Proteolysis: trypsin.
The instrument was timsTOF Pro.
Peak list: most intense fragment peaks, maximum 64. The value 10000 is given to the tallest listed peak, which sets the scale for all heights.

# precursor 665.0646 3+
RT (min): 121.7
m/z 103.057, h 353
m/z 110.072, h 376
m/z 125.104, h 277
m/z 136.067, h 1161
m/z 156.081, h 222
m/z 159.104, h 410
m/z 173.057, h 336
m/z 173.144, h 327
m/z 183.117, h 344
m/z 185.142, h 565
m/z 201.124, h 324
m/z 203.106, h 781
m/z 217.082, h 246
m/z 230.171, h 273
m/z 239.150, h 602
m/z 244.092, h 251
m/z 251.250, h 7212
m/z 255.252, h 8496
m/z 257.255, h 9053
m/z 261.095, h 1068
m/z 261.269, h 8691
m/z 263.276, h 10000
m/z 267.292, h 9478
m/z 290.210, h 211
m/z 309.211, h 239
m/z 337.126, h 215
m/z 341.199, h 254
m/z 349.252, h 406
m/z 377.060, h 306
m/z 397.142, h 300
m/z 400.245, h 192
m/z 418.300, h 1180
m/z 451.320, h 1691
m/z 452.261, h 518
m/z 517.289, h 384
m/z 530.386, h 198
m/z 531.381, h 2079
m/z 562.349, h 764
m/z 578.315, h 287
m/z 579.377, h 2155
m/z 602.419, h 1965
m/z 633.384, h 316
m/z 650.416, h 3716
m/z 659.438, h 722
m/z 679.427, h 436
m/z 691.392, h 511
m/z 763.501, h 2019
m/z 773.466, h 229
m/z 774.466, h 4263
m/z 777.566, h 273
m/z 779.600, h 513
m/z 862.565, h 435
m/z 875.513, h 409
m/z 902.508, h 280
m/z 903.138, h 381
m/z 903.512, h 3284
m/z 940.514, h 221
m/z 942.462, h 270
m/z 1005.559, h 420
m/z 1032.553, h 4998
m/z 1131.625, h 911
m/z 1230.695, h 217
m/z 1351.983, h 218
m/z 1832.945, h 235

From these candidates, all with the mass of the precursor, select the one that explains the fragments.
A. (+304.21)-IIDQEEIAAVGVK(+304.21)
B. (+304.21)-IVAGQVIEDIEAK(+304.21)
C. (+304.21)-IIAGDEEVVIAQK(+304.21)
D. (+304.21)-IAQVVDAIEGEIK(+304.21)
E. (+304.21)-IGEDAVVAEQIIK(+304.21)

C = (+304.21)-IIAGDEEVVIAQK(+304.21).

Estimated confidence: firm
What each peak is: 244.092 = internal AGD | 418.300 = b1 | 451.320 = y1 | 531.381 = b2 | 562.349 = y2-NH3 | 579.377 = y2 | 602.419 = b3 | 633.384 = y3-NH3 | 650.416 = y3 | 659.438 = b4 | 763.501 = y4 | 774.466 = b5 | 862.565 = y5 | 875.513 = a6 | 903.512 = b6 | 1032.553 = b7 | 1131.625 = b8 | 1230.695 = b9